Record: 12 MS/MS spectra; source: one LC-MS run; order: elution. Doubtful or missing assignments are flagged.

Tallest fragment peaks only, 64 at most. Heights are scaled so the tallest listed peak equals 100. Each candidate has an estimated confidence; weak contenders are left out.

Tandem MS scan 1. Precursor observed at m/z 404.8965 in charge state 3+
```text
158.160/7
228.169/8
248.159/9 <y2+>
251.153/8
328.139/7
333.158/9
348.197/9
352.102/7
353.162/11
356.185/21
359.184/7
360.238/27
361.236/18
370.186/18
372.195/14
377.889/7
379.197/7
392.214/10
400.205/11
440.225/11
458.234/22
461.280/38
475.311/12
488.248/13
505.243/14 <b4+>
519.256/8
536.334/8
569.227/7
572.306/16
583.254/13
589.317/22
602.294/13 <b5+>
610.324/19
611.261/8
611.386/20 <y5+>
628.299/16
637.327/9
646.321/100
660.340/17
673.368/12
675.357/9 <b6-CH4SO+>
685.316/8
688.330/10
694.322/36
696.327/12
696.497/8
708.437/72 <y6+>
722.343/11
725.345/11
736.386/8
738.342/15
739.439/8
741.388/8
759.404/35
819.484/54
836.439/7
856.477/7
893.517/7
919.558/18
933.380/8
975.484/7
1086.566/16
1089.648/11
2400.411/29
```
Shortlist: {"KTM[+15.9949]QPHLLTK": "90%"}

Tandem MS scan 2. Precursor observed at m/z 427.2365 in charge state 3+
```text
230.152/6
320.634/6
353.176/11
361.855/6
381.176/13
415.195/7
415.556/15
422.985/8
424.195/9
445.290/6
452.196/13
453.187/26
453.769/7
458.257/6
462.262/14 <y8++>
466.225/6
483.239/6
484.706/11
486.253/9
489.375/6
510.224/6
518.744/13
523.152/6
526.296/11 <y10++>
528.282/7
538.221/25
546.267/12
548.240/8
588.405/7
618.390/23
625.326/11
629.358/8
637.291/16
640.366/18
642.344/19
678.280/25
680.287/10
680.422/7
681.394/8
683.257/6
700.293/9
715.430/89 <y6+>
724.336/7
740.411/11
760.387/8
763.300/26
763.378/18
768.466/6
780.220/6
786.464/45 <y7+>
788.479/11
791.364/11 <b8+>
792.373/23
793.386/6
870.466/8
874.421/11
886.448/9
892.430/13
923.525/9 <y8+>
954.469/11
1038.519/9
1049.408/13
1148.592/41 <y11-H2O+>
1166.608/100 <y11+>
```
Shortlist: {"LDGAHAPELTKK": "99%"}

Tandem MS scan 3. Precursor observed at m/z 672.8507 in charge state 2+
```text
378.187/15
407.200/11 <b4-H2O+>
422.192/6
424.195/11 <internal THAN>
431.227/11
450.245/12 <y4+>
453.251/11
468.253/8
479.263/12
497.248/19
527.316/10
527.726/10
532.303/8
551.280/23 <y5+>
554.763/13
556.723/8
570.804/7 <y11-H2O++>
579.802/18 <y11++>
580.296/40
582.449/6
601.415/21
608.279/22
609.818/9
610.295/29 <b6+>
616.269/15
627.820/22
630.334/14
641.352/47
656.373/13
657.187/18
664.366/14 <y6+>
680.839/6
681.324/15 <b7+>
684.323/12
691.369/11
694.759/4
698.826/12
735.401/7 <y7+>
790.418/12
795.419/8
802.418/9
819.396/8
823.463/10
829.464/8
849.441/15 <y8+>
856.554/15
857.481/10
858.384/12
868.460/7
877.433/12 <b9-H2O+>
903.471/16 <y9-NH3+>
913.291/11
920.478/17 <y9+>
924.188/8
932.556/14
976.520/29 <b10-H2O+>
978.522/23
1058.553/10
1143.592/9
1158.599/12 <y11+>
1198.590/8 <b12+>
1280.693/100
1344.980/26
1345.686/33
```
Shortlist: {"SVTHANALTVM[+15.9949]GK": "99%"}

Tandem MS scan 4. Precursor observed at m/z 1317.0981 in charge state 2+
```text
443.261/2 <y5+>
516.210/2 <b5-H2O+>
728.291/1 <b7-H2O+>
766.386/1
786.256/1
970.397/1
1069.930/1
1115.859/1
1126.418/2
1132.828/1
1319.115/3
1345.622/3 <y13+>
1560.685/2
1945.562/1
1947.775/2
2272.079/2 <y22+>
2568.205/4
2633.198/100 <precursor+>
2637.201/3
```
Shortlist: {"M[+15.9949]DVTAPDVEVSQPSM[+15.9949]EVDVEAPGAK": "60%"}

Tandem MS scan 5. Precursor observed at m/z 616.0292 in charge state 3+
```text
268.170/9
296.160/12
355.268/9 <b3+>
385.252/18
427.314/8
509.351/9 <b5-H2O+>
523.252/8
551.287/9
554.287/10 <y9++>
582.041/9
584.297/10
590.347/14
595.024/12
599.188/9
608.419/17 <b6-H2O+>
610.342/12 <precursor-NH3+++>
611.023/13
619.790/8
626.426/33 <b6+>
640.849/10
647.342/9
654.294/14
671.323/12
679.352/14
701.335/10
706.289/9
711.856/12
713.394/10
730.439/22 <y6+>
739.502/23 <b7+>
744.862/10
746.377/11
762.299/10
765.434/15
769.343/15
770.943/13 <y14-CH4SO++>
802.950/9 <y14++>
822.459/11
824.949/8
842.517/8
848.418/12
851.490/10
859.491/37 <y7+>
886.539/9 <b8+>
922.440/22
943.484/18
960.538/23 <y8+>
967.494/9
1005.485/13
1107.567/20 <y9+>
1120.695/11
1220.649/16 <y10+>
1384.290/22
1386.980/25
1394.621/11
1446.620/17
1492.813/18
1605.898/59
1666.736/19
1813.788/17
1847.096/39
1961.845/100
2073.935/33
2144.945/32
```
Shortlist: {"KIIATVLM[+15.9949]TEDIKLNK": "90%"}

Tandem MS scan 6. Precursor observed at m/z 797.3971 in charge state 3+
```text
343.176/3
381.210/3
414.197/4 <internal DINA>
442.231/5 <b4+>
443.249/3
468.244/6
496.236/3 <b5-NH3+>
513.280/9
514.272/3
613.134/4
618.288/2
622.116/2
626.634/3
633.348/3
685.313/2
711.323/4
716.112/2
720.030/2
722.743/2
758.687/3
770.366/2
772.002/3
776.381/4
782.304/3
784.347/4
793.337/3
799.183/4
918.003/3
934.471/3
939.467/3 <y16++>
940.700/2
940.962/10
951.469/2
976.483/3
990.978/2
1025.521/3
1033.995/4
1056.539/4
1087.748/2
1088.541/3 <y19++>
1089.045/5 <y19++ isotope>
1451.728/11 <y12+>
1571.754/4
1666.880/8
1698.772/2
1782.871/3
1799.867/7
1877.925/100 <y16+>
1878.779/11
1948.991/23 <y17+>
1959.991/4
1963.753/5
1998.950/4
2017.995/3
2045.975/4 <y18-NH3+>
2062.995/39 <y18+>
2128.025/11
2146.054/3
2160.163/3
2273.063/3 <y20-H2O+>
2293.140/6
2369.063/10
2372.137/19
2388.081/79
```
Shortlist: {"VDINAPDVDVQGPDWHLKM[+15.9949]PK": "90%"}

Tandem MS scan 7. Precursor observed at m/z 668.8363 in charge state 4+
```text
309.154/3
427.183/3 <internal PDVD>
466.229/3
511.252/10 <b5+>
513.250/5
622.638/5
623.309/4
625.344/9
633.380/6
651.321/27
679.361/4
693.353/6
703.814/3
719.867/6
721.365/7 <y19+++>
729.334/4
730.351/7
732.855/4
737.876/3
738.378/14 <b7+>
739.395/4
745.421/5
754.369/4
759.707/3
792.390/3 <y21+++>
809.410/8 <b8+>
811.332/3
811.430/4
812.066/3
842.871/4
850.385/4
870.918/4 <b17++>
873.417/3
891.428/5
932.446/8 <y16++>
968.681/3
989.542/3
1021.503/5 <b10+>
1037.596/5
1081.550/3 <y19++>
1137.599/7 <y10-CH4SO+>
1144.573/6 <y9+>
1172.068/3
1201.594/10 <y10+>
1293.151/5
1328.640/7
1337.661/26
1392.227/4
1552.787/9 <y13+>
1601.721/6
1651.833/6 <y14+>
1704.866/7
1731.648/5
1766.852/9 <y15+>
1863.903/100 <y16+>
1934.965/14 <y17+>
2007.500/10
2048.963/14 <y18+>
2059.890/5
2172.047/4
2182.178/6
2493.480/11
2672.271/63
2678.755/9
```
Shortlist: {"APEVNLNAPDVDVHGPDWNLKM[+15.9949]PK": "90%"}

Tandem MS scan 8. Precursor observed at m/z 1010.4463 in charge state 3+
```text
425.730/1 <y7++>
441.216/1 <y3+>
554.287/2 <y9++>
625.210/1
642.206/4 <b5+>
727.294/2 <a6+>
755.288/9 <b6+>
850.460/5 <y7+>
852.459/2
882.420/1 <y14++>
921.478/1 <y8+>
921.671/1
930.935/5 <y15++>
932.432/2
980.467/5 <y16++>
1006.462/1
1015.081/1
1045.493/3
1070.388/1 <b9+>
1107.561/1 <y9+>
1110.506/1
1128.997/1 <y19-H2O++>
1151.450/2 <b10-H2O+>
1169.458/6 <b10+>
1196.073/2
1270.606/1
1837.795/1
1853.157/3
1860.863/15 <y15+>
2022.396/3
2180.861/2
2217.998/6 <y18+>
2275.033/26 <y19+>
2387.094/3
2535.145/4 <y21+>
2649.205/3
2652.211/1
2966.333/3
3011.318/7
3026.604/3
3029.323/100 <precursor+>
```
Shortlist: {"SYEDM[+15.9949]IGEEVPSDQYYWAPLAQHER": "90%"}

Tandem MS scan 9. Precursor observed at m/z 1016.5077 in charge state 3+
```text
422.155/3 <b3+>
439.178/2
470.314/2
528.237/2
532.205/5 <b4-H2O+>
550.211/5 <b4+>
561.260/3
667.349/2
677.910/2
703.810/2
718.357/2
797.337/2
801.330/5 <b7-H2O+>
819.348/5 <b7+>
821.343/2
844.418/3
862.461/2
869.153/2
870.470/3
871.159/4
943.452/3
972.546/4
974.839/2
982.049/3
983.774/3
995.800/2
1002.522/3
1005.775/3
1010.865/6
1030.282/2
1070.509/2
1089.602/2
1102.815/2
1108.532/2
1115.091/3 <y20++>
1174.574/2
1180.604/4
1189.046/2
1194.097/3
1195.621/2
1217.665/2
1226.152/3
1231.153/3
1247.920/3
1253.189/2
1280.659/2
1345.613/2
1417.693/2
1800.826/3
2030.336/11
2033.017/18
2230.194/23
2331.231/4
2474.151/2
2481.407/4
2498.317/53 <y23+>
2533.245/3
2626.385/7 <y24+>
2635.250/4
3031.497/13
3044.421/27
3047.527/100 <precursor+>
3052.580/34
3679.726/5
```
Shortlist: {"EEYQPATPGLGM[+15.9949]FVEVKDPEDKVILAR": "60%"}

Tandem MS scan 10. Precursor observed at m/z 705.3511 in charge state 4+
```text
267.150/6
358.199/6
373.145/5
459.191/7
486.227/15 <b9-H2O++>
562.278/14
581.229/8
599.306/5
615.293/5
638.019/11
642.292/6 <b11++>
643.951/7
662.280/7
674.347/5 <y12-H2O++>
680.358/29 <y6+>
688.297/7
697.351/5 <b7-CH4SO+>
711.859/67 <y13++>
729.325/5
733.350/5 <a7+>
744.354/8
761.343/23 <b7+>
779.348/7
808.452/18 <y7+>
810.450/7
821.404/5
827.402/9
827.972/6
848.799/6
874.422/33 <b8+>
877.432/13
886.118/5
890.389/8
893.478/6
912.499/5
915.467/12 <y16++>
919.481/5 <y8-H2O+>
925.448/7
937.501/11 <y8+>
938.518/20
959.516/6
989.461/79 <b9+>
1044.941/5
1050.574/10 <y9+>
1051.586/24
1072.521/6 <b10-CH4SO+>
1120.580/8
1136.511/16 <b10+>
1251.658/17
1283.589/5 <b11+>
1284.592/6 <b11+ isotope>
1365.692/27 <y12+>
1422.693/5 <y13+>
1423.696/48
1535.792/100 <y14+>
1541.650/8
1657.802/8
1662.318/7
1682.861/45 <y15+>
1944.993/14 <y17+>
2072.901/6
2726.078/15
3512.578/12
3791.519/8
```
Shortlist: {"VM[+15.9949]KGVDDLDFFIGDEAIEKPTYATK": "90%"}

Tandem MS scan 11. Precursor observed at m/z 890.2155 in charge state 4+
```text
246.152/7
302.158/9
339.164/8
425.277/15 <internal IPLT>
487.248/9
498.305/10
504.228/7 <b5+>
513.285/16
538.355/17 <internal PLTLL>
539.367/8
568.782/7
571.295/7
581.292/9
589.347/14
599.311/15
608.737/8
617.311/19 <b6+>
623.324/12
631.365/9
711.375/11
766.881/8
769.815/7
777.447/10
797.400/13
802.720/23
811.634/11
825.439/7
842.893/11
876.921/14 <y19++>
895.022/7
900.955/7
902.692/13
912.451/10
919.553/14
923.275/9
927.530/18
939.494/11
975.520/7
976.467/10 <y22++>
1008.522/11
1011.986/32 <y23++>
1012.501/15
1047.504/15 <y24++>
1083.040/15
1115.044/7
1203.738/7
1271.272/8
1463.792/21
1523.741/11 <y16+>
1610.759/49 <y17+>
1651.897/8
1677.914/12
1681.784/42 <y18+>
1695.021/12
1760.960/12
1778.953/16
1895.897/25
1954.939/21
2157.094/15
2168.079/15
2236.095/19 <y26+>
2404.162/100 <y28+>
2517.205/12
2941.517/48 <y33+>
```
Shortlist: {"SSLESIPLTLLPAAAAAGAAAASGGEEGVGGAGGRDHLR": "90%"}

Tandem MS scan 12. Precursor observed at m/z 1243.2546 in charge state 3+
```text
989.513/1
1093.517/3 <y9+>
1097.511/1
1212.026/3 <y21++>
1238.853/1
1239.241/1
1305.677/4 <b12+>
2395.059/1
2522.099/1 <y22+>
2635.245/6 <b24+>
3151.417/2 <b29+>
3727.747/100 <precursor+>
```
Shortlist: {"KIGYNPDTVAFVPISGWNGDNM[+15.9949]LEPSANM[+15.9949]PWFK": "60%"}

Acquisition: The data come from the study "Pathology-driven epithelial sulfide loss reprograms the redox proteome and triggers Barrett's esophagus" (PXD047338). Sample source (organism): Homo sapiens. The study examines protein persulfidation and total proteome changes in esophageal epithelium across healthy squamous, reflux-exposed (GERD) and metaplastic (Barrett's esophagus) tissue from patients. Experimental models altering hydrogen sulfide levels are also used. Biopsies lysed in HEN buffer with NBF-Cl; persulfidated proteins enriched (dimedone-based switch) or total proteome after methanol/chloroform precipitation; trypsin digestion, HLB desalting; nanoLC C18 gradient, timsTOF Pro 2 PASEF DDA; PEAKS Online. Recorded for this sample: material: esophageal biopsy. The enzyme used for digestion was trypsin. The measurements were made on timsTOF Pro 2.